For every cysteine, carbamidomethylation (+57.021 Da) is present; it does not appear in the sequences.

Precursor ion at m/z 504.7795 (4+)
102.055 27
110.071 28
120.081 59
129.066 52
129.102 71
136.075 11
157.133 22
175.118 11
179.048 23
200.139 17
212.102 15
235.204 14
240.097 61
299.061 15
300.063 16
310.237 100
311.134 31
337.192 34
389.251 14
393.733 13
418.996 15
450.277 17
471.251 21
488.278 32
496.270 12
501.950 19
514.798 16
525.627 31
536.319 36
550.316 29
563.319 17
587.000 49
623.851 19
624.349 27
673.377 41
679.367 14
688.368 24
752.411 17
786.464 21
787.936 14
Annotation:
175.12: y1
389.25: y3
536.32: y4
673.38: y5
337.19: y5 2+
786.46: y6
393.73: y6 2+
450.28: y7 2+
514.80: y8 2+
550.32: y9 2+
623.85: y10 2+
688.37: y11 2+
752.41: y12 2+
501.95: y12 3+
787.94: y13 2+
525.63: y13 3+
563.32: y14 3+
587.00: y15 3+
679.37: y11-H2O 2+
240.10: b2-H2O
311.13: b3-H2O
102.06: a1
200.14: internal AK
110.07: imm. H
120.08: imm. F
624.35: y10 2+ M+1
Leading candidate: EQALAKEFAEILHFTLR - 60%; else EQALAKQ[Deamidated]FAEILHFTLR - 30%
More than one sequence is compatible with the scan.
Precursor neutral mass: 2015.089 Da

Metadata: Source organism: Homo sapiens. Peptides were produced with trypsin as the protease. Note that fragmentation was by HCD.